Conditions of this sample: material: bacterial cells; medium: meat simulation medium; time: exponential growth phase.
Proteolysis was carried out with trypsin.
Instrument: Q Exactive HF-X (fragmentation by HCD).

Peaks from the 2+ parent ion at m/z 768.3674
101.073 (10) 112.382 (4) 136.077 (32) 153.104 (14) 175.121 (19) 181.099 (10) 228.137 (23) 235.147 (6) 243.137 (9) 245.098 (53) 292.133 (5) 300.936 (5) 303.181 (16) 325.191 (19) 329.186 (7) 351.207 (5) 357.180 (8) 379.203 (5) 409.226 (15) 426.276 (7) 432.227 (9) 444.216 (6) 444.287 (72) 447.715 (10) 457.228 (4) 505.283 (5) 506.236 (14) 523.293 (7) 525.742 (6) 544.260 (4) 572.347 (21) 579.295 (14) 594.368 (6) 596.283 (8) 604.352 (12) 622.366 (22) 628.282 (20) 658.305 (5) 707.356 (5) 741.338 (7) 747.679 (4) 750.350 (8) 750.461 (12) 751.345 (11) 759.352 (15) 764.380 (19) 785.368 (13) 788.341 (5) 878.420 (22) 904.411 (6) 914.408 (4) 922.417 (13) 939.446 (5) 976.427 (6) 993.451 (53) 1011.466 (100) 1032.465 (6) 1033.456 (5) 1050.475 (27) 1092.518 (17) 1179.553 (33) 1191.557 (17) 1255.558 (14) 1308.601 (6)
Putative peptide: GGLESVDNGQFEGAR (confident)
Modified residues: none
Calculated mass: 1534.7012 Da
Measured neutral mass: 1534.720 Da
Annotated peaks: immonium Q (101.073); y1+ (175.121); b3+ (228.137); y3+ (303.181); a4+ (329.186); b4+ (357.180); y4+ (432.227); b5+ (444.216); y5+ (579.295); b7+ (658.305); y6+ (707.356); parent-H2O++ (759.352); y7+ (764.380); y8+ (878.420); y9-NH3+ (976.427); y9+ (993.451); y10+ (1092.518); y11+ (1179.553); y12+ (1308.601)
Apparently also in the isolation window: YVGHSNTYQPM(ox)PENFDAYR (3+), giving y3+ (409.226); b4+ (457.228); b5+ (544.260); y6+ (785.368); y7+ (914.408); b8+ (922.417); y8+ (1011.466); b9+ (1050.475); y10+ (1255.558)